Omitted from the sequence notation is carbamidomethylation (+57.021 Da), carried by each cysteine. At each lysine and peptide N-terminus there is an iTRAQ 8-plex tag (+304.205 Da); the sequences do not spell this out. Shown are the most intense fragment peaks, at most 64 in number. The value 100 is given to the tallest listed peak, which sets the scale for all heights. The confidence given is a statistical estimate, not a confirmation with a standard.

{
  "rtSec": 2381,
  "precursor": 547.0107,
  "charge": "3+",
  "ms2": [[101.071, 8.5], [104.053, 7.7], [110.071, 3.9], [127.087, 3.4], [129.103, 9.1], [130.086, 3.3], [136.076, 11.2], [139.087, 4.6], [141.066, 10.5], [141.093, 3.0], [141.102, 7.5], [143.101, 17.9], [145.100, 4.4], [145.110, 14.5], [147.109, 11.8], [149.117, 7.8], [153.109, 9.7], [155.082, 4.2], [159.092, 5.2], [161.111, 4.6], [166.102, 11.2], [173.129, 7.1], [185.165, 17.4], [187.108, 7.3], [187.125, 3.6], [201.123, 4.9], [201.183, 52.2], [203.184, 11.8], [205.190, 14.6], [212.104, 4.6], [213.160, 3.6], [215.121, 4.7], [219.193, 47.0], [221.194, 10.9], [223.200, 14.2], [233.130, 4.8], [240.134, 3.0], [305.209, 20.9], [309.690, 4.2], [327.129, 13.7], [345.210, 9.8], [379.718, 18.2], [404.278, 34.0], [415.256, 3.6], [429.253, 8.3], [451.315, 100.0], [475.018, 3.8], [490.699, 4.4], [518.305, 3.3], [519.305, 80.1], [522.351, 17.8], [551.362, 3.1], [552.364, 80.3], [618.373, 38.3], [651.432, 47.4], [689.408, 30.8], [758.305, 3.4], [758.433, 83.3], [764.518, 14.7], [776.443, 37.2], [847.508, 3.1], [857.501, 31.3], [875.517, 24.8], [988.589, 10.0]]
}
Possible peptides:
#1 VDVASVIVTK, 99%
Theoretical neutral mass: 1638.0177 Da
Precursor error: -4.5 ppm
Bonds covered: 9 of 9
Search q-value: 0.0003
Precursor neutral mass: 1638.010 Da
Peak annotations:
int(VT-CO): 173.129
int(VI-CO): 185.165
int(SV): 187.108
int(VT): 201.123
int(VI): 213.160
tag ion: 305.209
b1: 404.278
y1: 451.315
b2: 519.305
y2: 552.364
b3: 618.373
y3: 651.432
b4: 689.408
b5-H2O: 758.433
y4: 764.518
b5: 776.443
b6-H2O: 857.501
b6: 875.517
b7: 988.589

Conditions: Proteins were proteolysed with trypsin. MS/MS acquired on Q Exactive.